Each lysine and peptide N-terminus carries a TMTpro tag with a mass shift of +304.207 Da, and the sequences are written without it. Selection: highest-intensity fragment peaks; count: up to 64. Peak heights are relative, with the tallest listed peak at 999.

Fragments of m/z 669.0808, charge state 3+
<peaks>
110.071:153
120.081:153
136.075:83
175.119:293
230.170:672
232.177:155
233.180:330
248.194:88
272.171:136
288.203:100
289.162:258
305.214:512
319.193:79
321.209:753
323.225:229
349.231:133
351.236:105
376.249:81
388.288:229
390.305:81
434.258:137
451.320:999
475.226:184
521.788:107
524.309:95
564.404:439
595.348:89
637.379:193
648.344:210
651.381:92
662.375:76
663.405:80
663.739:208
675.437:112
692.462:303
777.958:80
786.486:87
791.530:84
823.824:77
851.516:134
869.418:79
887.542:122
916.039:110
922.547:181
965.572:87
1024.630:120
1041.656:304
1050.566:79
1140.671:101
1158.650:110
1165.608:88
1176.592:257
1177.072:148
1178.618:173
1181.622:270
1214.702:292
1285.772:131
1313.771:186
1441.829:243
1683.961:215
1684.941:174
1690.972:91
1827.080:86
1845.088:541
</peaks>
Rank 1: EKGTW(+3.99)VQLK - 90%
Elemental formula: C73[13C]21H156N16[15N]6O24 | Calculated monoisotopic mass: 2004.2189 Da | Precursor mass error: +0.8 ppm | Explained intensity: 30% | Bond coverage: 6 of 8 | Observed mass: 2004.221 Da
Peak labels:
305.214 → cleaved tag
434.258 → b1
451.320 → y1
564.404 → y2
663.405 → parent-NH3³⁺
675.437 → y3-NH3
692.462 → y3
777.958 → b8²⁺
786.486 → y8²⁺
791.530 → y4
1024.630 → b4
1214.702 → b5
1285.772 → a6
1313.771 → b6
1441.829 → b7

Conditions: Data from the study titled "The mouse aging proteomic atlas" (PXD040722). In terms of species, the sample is from Mus musculus. Conditions of this sample: strain: C57BL/6J; genotype: wild type; mixed in run: ages 6, 15, 24 and 30 months. Proteins were proteolysed with trypsin. The instrument in this experiment was Orbitrap Fusion Lumos.